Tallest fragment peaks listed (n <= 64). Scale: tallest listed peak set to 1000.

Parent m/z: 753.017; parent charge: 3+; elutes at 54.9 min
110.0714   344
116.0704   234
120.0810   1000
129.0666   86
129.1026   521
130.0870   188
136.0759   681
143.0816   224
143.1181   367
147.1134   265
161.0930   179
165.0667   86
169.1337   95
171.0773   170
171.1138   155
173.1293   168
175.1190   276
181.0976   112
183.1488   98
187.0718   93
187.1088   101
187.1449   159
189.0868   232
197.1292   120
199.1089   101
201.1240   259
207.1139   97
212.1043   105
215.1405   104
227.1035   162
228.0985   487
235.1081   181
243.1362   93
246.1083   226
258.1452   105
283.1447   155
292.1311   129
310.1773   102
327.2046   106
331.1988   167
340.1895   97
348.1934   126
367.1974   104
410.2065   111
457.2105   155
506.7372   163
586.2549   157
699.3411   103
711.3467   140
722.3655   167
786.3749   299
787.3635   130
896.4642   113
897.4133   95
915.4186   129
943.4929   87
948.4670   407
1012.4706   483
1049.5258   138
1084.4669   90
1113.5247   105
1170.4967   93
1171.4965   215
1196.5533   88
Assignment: STGISLFYQM(ox)TPESLEM(ox)YK (confidence 0.99)
Explained intensity: 67% | Backbone bonds with an ion: 11 of 18 | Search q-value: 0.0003 | Stretches of unproven order: S1-T2, I4-M10
Labelled peaks:
m/z 120.0810: F immonium
m/z 129.1026: y1-H2O+
m/z 130.0870: y1-NH3+
m/z 136.0759: Y immonium
m/z 143.1181: internal GI-CO
m/z 147.1134: y1+
m/z 161.0930: a2+
m/z 171.0773: b2-H2O+
m/z 171.1138: internal GI
m/z 173.1293: internal IS-CO
m/z 181.0976: internal TP-H2O
m/z 189.0868: b2+
m/z 199.1089: internal TP
m/z 201.1240: internal IS
m/z 215.1405: internal LE-CO
m/z 227.1035: internal PE
m/z 228.0985: b3-H2O+
m/z 243.1362: internal LE
m/z 246.1083: b3+
m/z 258.1452: internal GIS
m/z 292.1311: internal YQ
m/z 310.1773: y2+
m/z 348.1934: internal SLF
m/z 457.2105: y3+
m/z 506.7372: y8++
m/z 586.2549: y4+
m/z 699.3411: y5+
m/z 786.3749: y6+
m/z 897.4133: y7-H2O+
m/z 915.4186: y7+
m/z 948.4670: y8-CH4SO+
m/z 1012.4706: y8+
m/z 1049.5258: y9-CH4SO+
m/z 1113.5247: y9+
m/z 1196.5533: y10-CH4SO+

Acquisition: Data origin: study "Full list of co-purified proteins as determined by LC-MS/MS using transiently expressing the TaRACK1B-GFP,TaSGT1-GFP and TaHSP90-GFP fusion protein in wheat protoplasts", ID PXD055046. organism=Triticum aestivum. Conditions of this sample: material: protoplasts; genotype: transient expression of TaSGT1-GFP; treatment: bait TaSGT1-GFP; time: 16 h after transfection; extract: immunoprecipitation eluate. The enzyme used for digestion was trypsin. Dissociation method: HCD.